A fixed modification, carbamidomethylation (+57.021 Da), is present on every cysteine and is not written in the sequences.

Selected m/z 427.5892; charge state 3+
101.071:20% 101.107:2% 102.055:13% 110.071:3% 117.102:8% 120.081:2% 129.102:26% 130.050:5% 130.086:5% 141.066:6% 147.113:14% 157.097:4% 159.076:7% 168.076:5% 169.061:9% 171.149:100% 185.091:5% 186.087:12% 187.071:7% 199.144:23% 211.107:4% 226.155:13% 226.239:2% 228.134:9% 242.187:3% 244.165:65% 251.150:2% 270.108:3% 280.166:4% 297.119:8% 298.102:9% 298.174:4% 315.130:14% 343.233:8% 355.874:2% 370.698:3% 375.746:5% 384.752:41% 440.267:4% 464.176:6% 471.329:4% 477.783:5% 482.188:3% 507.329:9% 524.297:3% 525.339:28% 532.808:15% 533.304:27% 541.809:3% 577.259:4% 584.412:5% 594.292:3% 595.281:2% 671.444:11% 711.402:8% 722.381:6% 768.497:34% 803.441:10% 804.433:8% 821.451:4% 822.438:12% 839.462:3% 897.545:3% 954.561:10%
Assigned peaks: 147.113 -> y_1, 244.165 -> y_2, 343.233 -> y_3, 471.329 -> y_4, 584.412 -> y_5, 671.444 -> y_6, 768.497 -> y_7, 384.752 -> y_7^2, 897.545 -> y_8, 954.561 -> y_9, 477.783 -> y_9^2, 541.809 -> y_10^2, 199.144 -> b_2, 129.102 -> y_1-18, 130.086 -> y_1-17, 226.155 -> y_2-18, 375.746 -> y_7-18^2, 440.267 -> y_8-18^2, 532.808 -> y_10-18^2, 533.304 -> y_10-17^2, 171.149 -> a_2, 157.097 -> PS-28 internal, 159.076 -> GE-28 internal, 169.061 -> GE-18 internal, 185.091 -> PS internal, 186.087 -> QG internal, 187.071 -> GE internal, 228.134 -> VQ internal, 242.187 -> LK internal, 280.166 -> PSL-18 internal, 297.119 -> QGE-18 internal, 298.174 -> PSL internal, 315.130 -> QGE internal, 525.339 -> PSLKV internal, 101.071 -> imm(Q), 101.107 -> imm(K), 102.055 -> imm(E)
Proposed peptide: VVQGEPSLKVPK
Probability: 0.99
PTMs: none
Precursor error: -3.3 ppm
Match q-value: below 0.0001
Neutral mass: 1279.746 Da

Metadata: Protease for the digest: trypsin. Instrument | Orbitrap Exploris 480.